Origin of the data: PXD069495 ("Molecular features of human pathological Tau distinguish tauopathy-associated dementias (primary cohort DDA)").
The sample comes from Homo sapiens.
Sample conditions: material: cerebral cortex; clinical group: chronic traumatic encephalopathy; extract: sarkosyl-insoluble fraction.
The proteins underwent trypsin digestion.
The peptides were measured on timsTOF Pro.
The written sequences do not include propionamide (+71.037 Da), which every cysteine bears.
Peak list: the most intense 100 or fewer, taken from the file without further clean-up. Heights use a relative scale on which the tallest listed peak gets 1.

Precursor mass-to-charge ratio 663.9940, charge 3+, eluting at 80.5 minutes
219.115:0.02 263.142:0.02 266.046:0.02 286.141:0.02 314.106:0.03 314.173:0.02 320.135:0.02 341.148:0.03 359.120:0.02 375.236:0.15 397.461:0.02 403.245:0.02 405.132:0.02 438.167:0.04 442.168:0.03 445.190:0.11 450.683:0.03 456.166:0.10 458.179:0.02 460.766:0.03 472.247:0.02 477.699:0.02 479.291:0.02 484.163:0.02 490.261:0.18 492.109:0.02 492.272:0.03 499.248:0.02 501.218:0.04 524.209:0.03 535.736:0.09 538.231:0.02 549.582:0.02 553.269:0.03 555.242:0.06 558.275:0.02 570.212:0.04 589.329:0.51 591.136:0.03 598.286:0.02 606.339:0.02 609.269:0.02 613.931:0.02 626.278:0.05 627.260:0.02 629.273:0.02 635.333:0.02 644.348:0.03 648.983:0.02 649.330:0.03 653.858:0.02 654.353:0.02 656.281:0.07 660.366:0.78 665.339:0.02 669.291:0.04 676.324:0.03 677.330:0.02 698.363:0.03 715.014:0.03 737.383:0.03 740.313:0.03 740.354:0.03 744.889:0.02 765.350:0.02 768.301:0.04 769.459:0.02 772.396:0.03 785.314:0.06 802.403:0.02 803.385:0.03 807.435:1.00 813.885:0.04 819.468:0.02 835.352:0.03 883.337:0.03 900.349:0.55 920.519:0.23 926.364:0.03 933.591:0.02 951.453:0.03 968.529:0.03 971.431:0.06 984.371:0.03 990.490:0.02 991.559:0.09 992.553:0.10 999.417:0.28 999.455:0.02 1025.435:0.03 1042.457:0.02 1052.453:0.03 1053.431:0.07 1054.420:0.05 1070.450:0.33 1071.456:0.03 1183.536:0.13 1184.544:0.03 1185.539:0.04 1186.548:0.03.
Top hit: VGCNPNEDVAIFAVDSLR (0.99)
Molecular formula: C85H136N24O29S
Calculated monoisotopic mass: 1988.9626 Da
Precursor mass error: -1.2 ppm
Residues whose order the peaks leave open: V1-N4, P5-N6, S16-R18
Marked peaks: 286.141 [int DVA], 359.120 [int NED], 375.236 [y3], 445.190 [b4], 460.766 [y8^2+], 472.247 [y4-H2O], 490.261 [y4], 555.242 [int PNEDV], 589.329 [y5], 626.278 [int PNEDVA], 656.281 [b6], 660.366 [y6], 768.301 [b7-NH3], 785.314 [b7], 807.435 [y7], 900.349 [b8], 920.519 [y8], 991.559 [y9], 999.417 [b9], 1042.457 [a10], 1052.453 [b10-H2O], 1053.431 [b10-NH3], 1070.450 [b10], 1071.456 [b10 isotope], 1183.536 [b11], 1184.544 [b11 isotope], 1185.539 [b11 2nd isotope], 1186.548 [b11 3rd isotope]